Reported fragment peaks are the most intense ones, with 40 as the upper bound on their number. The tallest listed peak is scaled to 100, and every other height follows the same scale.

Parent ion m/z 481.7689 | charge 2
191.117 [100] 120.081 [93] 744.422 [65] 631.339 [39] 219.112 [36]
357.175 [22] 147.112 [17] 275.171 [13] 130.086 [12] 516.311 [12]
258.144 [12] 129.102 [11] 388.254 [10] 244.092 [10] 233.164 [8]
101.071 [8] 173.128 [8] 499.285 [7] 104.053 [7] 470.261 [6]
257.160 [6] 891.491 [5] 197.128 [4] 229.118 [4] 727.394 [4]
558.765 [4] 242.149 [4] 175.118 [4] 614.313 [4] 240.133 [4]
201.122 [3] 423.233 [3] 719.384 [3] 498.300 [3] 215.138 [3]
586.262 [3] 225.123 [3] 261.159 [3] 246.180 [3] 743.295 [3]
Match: AFLDQLQK (high)
Modified residues: none | Calculated mass: 961.5233 Da | Error: -0.0 ppm | Intensity explained: 91% | Bonds covered: 7 of 7 | From protein: AMP-dependent synthetase/ligase domain-containing protein (AXG93_333s1060, A0A176VUG2) | Organism: Marchantia polymorpha
Fragment assignments:
191.117 [100](a2) 120.081 [93](imm. F) 744.422 [65](y6) 631.339 [39](y5) 219.112 [36](b2)
357.175 [22](internal LDQ) 147.112 [17](y1) 275.171 [13](y2) 130.086 [12](y1-NH3) 516.311 [12](y4)
258.144 [12](y2-NH3) 129.102 [11](y1-H2O) 388.254 [10](y3) 244.092 [10](internal DQ) 233.164 [8](internal FL-CO)
101.071 [8](imm. Q) 173.128 [8](?) 499.285 [7](y4-NH3) 104.053 [7](?) 470.261 [6](internal LDQL)
257.160 [6](y2-H2O) 891.491 [5](y7) 197.128 [4](?) 229.118 [4](internal LD) 727.394 [4](y6-NH3)
558.765 [4](?) 242.149 [4](internal QL) 175.118 [4](?) 614.313 [4](y5-NH3) 240.133 [4](?)
201.122 [3](internal LD-CO) 423.233 [3](?) 719.384 [3](?) 498.300 [3](y4-H2O) 215.138 [3](?)
586.262 [3](?) 225.123 [3](?) 261.159 [3](internal FL) 246.180 [3](?) 743.295 [3](?)

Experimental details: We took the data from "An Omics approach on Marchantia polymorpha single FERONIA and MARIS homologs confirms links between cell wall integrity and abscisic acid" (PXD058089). Origin (species): Marchantia polymorpha. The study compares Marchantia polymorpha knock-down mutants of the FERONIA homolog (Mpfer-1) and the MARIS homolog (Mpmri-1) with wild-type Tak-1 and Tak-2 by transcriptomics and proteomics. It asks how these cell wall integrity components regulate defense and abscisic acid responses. Sample details: run type: fraction series; material: thallus with rhizoids; pooled conditions: Tak-1, Tak-2, Mpfer-1, Mpmri-1; extract: strong cation exchange fractionation; fraction: SCX fraction 5. The peptides result from digestion with trypsin. How were the spectra acquired? On Q Exactive Plus, using HCD.